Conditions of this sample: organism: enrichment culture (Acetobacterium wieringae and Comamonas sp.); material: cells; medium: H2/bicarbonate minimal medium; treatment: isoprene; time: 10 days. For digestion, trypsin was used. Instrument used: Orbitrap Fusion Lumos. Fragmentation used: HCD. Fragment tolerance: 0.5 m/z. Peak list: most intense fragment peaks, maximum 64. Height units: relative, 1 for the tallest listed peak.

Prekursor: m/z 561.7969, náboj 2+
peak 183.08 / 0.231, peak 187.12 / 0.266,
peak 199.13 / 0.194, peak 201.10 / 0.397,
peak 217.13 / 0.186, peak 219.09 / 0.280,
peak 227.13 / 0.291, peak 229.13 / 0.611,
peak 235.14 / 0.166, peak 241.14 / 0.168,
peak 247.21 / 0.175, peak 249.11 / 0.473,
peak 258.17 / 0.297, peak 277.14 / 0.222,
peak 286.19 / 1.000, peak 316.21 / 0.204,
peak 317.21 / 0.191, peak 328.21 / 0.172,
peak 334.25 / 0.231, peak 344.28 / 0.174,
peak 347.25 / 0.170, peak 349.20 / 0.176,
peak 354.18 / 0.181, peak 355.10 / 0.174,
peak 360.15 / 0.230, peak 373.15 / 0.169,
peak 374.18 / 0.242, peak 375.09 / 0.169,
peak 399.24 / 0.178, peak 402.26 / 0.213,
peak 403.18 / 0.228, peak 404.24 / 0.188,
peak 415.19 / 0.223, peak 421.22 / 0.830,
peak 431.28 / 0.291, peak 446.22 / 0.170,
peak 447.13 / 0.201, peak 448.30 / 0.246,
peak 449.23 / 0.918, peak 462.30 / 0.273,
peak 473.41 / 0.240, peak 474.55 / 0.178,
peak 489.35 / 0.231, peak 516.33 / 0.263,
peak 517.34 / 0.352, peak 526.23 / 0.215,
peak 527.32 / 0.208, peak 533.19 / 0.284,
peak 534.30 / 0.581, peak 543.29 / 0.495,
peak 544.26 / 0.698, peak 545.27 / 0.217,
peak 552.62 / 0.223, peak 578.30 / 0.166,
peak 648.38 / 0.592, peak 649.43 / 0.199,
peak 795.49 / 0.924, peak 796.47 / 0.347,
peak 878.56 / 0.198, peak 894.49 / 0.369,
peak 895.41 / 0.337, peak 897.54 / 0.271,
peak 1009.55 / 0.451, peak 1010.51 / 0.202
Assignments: y3 +MAK 349.20, y4 +L 462.30, y6 +AD 648.38, y7 +F 795.49, y8 +V 894.49, y9 +D 1009.55, b2 +LD 229.13, b3 +V 328.21, a2 201.10, y6 13C 649.43, y7 13C 796.47, y9 13C 1010.51
Potential peptides: {"LDVFADLMAK": "98%"}
Mods: none | Monoisotopic mass: 1121.5791 Da | Error: +0.1 ppm | Stretches of unproven order: A5-D6, M8-K10